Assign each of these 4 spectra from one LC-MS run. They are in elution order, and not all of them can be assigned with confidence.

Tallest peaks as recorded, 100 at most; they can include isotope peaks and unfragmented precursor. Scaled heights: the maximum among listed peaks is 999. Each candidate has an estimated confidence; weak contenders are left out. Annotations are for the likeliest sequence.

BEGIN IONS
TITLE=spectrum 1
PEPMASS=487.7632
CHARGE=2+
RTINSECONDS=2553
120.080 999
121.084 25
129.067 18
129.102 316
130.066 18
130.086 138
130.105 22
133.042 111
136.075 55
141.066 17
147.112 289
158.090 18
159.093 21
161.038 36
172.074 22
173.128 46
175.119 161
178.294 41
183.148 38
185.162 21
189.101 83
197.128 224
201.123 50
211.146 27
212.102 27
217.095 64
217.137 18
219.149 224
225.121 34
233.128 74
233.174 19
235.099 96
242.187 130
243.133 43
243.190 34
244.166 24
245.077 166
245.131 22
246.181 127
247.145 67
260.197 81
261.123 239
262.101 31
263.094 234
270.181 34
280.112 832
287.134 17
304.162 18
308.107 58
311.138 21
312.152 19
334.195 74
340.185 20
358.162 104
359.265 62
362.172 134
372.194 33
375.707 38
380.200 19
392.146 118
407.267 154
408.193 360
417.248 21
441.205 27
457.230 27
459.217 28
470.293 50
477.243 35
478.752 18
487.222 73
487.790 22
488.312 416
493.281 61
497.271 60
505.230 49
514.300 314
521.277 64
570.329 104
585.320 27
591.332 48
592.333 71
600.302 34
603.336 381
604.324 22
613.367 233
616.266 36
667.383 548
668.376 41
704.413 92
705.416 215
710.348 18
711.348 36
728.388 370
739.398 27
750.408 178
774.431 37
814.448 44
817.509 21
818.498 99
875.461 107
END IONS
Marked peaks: y_1 = 147.112, y_2 = 246.181, y_3 = 359.265, y_5 = 603.336, y_6 = 750.408, y_6^2 = 375.707, b_2 = 225.121, b_3 = 372.194, b_5 = 616.266, y_1-H2O = 129.102, y_1-NH3 = 130.086, y_4-H2O = 470.293, y_5-H2O = 585.320, b_6-H2O = 711.348, a_2 = 197.128, p-H2O^2 = 478.752, internal-DEL = 358.162, internal-FDE = 392.146, internal-DELV = 457.230, internal-LFDE = 505.230, imm(F) = 120.080, imm(F)+i = 121.084, y_1-H2O+i = 130.105
Leading candidate: E[Dehydrated]LFDELVK (likely)

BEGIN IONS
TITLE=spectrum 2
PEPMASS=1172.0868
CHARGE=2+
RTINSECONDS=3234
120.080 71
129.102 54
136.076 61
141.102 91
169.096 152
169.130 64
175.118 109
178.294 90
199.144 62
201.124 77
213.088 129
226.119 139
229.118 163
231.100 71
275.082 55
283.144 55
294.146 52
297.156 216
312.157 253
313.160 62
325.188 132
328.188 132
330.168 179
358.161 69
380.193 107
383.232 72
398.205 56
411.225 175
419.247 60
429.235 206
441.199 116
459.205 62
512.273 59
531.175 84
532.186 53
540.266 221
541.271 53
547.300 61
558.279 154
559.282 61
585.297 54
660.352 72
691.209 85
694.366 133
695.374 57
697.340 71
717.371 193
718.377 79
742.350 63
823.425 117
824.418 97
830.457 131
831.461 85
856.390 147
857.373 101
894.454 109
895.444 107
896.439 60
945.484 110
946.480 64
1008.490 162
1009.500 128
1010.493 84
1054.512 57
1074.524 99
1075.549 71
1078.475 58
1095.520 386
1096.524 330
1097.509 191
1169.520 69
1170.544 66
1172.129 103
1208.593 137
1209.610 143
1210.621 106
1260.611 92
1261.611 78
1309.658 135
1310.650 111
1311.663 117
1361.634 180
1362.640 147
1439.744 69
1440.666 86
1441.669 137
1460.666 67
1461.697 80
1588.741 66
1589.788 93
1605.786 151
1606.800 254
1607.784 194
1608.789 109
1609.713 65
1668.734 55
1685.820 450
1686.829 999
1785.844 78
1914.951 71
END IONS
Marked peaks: y_6 = 660.352, y_7 = 717.371, y_8 = 830.457, y_9 = 945.484, y_10 = 1074.524, y_11 = 1260.611, y_12 = 1361.634, y_14 = 1589.788, y_15 = 1686.829, y_17 = 1914.951, b_2 = 231.100, b_3 = 330.168, b_4 = 429.235, b_5 = 558.279, y_1-H2O = 129.102, b_2-H2O = 213.088, b_3-H2O = 312.157, b_4-H2O = 411.225, b_5-H2O = 540.266, internal-VVE = 328.188, internal-EDI = 358.161, b_3-H2O+i = 313.160, b_5-H2O+i = 541.271, b_5+i = 559.282, y_7+i = 718.377, y_8+i = 831.461, y_9+i = 946.480, y_11+i = 1261.611, y_12+i = 1362.640
Leading candidate: ETVVEVPQ[Deamidated]VTWEDIGGLEDVK (very likely)

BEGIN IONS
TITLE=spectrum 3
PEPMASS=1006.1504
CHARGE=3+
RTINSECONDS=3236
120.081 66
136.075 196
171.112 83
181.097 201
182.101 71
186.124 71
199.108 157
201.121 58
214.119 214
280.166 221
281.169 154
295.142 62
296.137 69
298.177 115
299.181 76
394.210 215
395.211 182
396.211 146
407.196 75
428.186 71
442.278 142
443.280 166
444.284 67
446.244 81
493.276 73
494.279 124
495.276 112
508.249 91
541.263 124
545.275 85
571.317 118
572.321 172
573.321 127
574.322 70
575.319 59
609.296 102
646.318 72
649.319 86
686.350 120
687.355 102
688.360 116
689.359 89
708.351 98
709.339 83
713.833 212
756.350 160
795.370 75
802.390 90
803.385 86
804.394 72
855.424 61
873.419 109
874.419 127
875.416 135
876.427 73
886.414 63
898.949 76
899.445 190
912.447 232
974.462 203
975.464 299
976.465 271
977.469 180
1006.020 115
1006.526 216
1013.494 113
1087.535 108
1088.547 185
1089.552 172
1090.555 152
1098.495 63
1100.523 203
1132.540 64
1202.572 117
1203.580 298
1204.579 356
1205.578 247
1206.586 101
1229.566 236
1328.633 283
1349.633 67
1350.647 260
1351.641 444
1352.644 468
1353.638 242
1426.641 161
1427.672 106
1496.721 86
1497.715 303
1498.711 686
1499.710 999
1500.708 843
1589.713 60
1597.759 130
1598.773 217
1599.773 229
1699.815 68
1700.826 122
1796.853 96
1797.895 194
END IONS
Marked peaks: y_3 = 407.196, y_4 = 508.249, y_5 = 609.296, y_6 = 756.350, y_7 = 855.424, y_9 = 1013.494, y_10 = 1100.523, y_11 = 1229.566, y_12 = 1328.633, b_4 = 428.186, b_5 = 541.263, b_7 = 912.447, b_12^2 = 649.319, b_13 = 1426.641, b_13^2 = 713.833, b_14 = 1589.713, b_14^2 = 795.370, b_22^2 = 1204.579, b_6-NH3 = 709.339, imm(F) = 120.081, imm(Y) = 136.075
Leading candidate: DPTNIK[Carbamidomethyl]WGEAGAEYVVESTGVFTTMEK (likely)

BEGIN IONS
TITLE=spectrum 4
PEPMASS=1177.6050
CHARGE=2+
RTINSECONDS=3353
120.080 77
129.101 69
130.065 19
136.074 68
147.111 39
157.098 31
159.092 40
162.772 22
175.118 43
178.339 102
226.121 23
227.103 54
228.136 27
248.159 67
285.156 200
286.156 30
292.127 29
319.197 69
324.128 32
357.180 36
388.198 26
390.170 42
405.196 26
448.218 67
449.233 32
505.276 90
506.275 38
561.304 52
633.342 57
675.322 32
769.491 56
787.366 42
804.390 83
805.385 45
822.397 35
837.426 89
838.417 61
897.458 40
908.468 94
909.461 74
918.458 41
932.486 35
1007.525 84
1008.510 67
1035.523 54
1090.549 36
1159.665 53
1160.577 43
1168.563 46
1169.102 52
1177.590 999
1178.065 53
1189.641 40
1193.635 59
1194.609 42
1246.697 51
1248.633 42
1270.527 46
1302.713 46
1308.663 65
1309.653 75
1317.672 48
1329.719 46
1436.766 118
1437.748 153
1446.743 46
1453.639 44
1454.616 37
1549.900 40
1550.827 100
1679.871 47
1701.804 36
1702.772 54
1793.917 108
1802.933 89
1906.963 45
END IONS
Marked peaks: no assignments
Leading candidate: no confident match

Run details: The sample analysed here came from Mus musculus. The study asks how amino acids regulate ammonia removal and shows that SIRT4 removes lysine carbamylation from ornithine transcarbamylase (OTC K307) to inactivate it. These two runs are carbamyl-lysine-enriched peptide analyses of mouse liver, used to screen for carbamylated proteins. Sample details: material: liver; extract: carbamyl-lysine peptide immunoenrichment. The enzyme used for digestion was trypsin. Run on Orbitrap Fusion Lumos, fragmented with HCD.